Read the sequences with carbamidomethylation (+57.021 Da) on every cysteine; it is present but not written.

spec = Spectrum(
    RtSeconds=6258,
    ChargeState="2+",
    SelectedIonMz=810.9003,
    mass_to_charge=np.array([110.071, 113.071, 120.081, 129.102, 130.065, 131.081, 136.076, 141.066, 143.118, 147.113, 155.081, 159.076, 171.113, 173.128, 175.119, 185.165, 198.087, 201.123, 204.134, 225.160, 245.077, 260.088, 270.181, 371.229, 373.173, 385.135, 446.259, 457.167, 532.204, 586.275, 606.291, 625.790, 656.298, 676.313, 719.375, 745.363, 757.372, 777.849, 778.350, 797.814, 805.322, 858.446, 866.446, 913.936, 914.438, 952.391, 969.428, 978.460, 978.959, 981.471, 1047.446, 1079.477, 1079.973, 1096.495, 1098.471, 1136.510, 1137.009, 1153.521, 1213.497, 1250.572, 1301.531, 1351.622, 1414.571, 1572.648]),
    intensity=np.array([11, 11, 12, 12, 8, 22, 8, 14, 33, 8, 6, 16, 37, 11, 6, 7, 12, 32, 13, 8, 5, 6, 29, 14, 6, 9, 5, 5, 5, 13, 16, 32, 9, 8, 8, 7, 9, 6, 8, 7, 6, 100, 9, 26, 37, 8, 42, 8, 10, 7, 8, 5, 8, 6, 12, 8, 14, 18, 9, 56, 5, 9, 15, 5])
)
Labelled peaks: 147.113 [y1] | 204.134 [y2] | 446.259 [y4] | 606.291 [y5] | 719.375 [y6] | 866.446 [y7] | 981.471 [y8] | 1096.495 [y9] | 1153.521 [y10] | 1250.572 [y11] | 625.790 [y11(2+)] | 1351.622 [y12] | 676.313 [y12(2+)] | 171.113 [b2] | 270.181 [b3] | 371.229 [b4] | 129.102 [y1-H2O] | 1079.477 [y9-NH3] | 143.118 [a2] | 385.135 [int PGDD] | 532.204 [int PGDDF] | 120.081 [F immonium]
Call: GIVTPGDDFLCLEGK
Estimated confidence: 0.99
Other possibilities: none
Molecular formula: C71H113N17O24S
Precursor error: -0.3 ppm
Matched intensity: 38%
Peptide ends: one end was not made by the enzyme
Order not shown by the fragments: G1-I2, L12-E13

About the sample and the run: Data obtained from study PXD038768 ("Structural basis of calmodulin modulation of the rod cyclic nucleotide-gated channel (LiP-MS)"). This sample is of Bos taurus origin. Experimental condition: material: rod outer segment membranes. The proteins had been digested by trypsin. Acquisition: HCD on Orbitrap Exploris 480.